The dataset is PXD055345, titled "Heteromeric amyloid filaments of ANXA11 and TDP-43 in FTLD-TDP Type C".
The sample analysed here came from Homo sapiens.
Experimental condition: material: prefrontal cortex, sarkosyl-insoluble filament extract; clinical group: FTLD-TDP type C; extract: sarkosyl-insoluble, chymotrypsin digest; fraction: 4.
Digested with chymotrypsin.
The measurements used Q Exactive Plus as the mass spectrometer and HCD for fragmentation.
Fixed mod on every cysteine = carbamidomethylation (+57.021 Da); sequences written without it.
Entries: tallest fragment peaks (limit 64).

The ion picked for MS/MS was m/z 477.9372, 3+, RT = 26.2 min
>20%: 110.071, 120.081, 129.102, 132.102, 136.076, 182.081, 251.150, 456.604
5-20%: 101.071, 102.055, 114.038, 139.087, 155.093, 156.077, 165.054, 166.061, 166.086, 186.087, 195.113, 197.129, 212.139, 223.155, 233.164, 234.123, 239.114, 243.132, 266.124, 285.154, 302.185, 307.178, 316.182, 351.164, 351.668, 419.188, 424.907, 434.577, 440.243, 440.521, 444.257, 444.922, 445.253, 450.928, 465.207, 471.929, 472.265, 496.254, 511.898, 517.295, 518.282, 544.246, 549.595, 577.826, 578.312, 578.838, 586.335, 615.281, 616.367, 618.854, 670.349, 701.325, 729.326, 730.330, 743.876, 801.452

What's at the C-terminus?
L/I, that is, leucine or isoleucine.

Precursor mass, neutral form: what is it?
Multiplying (m/z − 1.00728) by 3 gives a neutral mass of 1430.790 Da.

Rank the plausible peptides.
1. M[Oxidation]KNKIGQVKQEL (99%)

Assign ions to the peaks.
- Q immonium, 101.071
- E immonium, 102.055
- y(1), 132.102
- b(2)-64, 212.139
- y(2)-18, 243.132
- b(5)-18^2, 307.178
- b(5)^2, 316.182
- parent-64^3, 456.604
- parent-18^3, 471.929
- parent-17^3, 472.265
- y(4), 517.295
- b(4), 518.282
- b(10)-17^2, 577.826
- y(10)^2, 578.838
- b(10)^2, 586.335
- y(5), 616.367
- y(7), 801.452
Likely co-fragmented peptide: TGRNDANPETHAF (3+), giving y(1) 166.086, b(5) 544.246, b(6) 615.281, y(6) 701.325, b(7) 729.326